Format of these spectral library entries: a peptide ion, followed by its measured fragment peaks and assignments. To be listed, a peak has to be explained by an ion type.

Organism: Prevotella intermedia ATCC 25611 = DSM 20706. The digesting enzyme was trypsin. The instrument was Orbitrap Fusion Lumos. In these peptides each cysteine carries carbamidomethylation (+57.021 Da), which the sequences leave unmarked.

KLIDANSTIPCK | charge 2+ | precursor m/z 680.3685
#1 404.196=100% [y3]
#2 129.102=39% [y1-18]
#3 956.541=23% [b9]
#4 258.090=18% [PC internal]
#5 1118.550=17% [y10]
#6 307.143=16% [y2]
#7 1005.467=12% [y9]
#8 938.530=12% [b9-18]
#9 147.113=11% [y1]
#10 843.456=9% [b8]
#11 1231.635=7% [y11]
#12 242.186=7% [b2]
#13 355.270=7% [b3]
#14 890.440=6% [y8]
#15 825.448=6% [b8-18]
#16 230.096=6% [PC-28 internal]
#17 130.086=5% [y1-17]
#18 470.297=5% [b4]
#19 819.406=5% [y7]
#20 671.855=4% [p-17^2]
#21 337.260=4% [b3-18]
#22 224.176=4% [b2-18]
#23 517.278=4% [y4]
#24 928.545=4% [a9]
#25 386.185=3% [y3-18]
#26 101.107=3% [a1]
#27 705.360=2% [y6]
#28 541.332=2% [b5]
P(correct): 0.99

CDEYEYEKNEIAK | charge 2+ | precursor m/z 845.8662
#1 405.108=100% [b3]
#2 276.065=79% [b2]
#3 218.150=43% [y2]
#4 994.521=41% [y8]
#5 129.102=38% [y1-18]
#6 1123.564=31% [y9]
#7 136.076=29% [immonium Y]
#8 147.113=24% [y1]
#9 1286.628=24% [y10]
#10 574.320=22% [y5]
#11 831.459=22% [y7]
#12 702.415=20% [y6]
#13 133.043=20% [a1]
#14 293.113=18% [EY internal]
#15 130.086=17% [y1-17]
#16 568.171=17% [b4]
#17 331.234=17% [y3]
#18 697.215=16% [b5]
#19 248.070=11% [a2]
#20 1360.502=11% [b10]
#21 387.097=10% [b3-18]
#22 244.093=10% [NE internal]
#23 422.155=9% [EYE internal]
#24 200.139=9% [y2-18]
#25 540.175=9% [a4]
#26 485.272=9% [KNEI internal]
#27 265.118=8% [EY-28 internal]
#28 102.055=7% [immonium E]
#29 708.842=7% [y11^2 isotope]
#30 708.339=7% [y11^2]
#31 460.276=7% [y4]
#32 679.198=7% [b5-18]
#33 258.055=7% [b2-18]
#34 1106.551=7% [y9-18 isotope]
#35 860.280=6% [b6]
#36 550.160=6% [b4-18]
#37 245.076=6% [DE internal]
#38 258.145=6% [EK internal]
#39 989.326=5% [b7]
#40 1105.553=5% [y9-18]
#41 1398.654=5% [y11-17]
#42 404.145=5% [EYE-18 internal]
#43 357.176=5% [NEI internal]
#44 537.181=5% [DEYE internal]
P(correct): 0.99